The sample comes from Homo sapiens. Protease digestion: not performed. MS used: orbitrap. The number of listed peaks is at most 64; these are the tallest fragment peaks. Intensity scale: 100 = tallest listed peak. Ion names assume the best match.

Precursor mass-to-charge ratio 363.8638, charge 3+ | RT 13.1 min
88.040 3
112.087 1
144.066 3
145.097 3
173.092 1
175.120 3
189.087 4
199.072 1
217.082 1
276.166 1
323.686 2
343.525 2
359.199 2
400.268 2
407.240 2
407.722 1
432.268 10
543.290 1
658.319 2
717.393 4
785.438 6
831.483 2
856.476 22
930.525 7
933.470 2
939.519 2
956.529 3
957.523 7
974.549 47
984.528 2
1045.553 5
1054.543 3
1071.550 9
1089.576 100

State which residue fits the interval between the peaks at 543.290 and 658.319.
Observed difference: 115.029. Matching residue: aspartate (D). Residue mass: 115.027.

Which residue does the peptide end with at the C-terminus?
Arginine, symbol R.

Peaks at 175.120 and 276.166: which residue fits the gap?
The step is 101.046; threonine (T) has residue mass 101.048 and matches it.

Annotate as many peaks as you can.
y1 +R = 175.120, y2 +T = 276.166, y3 +R = 432.268, y5++ +VD = 323.686, y8 +TAR = 974.549, b2 +DT = 217.082, b5 +ARV = 543.290, b6 +D = 658.319, y6-NH3 = 785.438, y7-NH3 = 856.476, y8-NH3 = 957.523, b2-H2O = 199.072, a1 = 88.040, a2 = 189.087, parent = 1089.576, int. TA-CO = 145.097, int. TA = 173.092, imm. R-NH3 = 112.087

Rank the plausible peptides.
1) DTARVDRTR [very strong]

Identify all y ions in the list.
y1, y2, y3, y5 and y8.